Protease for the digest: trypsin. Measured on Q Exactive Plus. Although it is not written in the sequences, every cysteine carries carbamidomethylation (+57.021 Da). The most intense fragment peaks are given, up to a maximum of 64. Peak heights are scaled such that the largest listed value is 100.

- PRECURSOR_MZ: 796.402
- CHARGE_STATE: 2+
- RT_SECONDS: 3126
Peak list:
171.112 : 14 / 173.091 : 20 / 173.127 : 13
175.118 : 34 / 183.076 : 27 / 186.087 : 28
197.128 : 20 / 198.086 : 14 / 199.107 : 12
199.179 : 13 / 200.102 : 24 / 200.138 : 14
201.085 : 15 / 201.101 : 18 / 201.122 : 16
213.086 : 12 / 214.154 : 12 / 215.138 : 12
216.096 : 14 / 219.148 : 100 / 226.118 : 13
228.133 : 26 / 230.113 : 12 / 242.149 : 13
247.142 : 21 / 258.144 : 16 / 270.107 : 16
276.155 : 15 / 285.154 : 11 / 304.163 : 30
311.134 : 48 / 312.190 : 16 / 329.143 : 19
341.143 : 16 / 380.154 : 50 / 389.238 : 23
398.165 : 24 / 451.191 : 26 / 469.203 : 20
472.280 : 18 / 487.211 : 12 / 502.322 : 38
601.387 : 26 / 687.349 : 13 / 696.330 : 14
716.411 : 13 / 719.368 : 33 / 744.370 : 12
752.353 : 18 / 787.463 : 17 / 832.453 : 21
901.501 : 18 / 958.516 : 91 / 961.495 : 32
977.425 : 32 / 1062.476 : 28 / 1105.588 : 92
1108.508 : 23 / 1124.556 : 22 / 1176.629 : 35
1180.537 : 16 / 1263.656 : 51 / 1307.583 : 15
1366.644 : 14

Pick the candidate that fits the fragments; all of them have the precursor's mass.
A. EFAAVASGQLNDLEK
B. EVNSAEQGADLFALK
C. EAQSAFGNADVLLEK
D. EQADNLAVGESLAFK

Select C (EAQSAFGNADVLLEK).

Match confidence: 99%
Peaks accounted for: 173.091 is a2 | 183.076 is b2-H2O | 186.087 is int. NA | 198.086 is int. QS-H2O | 200.102 is int. AQ | 201.085 is b2 | 216.096 is int. QS | 258.144 is y2-H2O | 276.155 is y2 | 311.134 is b3-H2O | 329.143 is b3 | 389.238 is y3 | 398.165 is b4-H2O | 469.203 is b5-H2O | 487.211 is b5 | 502.322 is y4 | 601.387 is y5 | 687.349 is y13-H2O²⁺ | 716.411 is y6 | 787.463 is y7 | 901.501 is y8 | 958.516 is y9 | 1105.588 is y10 | 1176.629 is y11 | 1263.656 is y12